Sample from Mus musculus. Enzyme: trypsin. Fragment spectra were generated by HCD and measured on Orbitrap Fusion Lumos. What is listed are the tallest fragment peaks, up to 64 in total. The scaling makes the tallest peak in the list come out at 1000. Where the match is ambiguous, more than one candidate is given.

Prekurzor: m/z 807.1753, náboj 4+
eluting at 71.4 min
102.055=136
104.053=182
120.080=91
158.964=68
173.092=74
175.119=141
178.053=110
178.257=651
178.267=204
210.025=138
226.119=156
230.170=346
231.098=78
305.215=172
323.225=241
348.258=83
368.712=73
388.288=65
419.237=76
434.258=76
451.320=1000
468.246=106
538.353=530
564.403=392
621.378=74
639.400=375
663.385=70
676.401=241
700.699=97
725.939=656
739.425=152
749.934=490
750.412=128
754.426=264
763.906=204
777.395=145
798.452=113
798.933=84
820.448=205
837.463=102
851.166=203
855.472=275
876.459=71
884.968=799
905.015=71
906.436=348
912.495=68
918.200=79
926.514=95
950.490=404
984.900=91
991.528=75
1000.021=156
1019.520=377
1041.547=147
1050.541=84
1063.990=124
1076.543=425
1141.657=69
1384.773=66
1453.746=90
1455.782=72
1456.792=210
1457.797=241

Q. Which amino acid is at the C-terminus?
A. The residue is lysine (K).

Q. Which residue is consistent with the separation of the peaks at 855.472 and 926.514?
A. With a residue mass of 71.037, alanine (A) matches the gap of 71.042.

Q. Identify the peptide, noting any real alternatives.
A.
  EVEDELGPK[+304.2071]PQLEMVTEAATDTSK[+304.2071], confident, 99%

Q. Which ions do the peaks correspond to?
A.
mz,ion
102.055,a_1+
104.053,immonium M
173.092,internal-AT
226.119,internal-PQ
231.098,internal-TE
305.215,cleaved tag
368.712,y_4-H2O++
419.237,y_5-H2O++
451.320,y_1+
468.246,internal-PQLE
538.353,y_2+
639.400,y_3+
754.426,y_4+
763.906,b_11++
820.448,b_12++
837.463,y_5-H2O+
855.472,y_5+
876.459,b_13-NH3++
884.968,b_13++
926.514,y_6+
950.490,b_14++
1000.021,b_15++
1041.547,b_16-H2O++
1050.541,b_16++

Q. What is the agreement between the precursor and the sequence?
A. From the calculated m/z, 807.1728, an error of +3.1 ppm follows.

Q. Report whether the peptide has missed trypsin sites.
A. Missed sites: 0.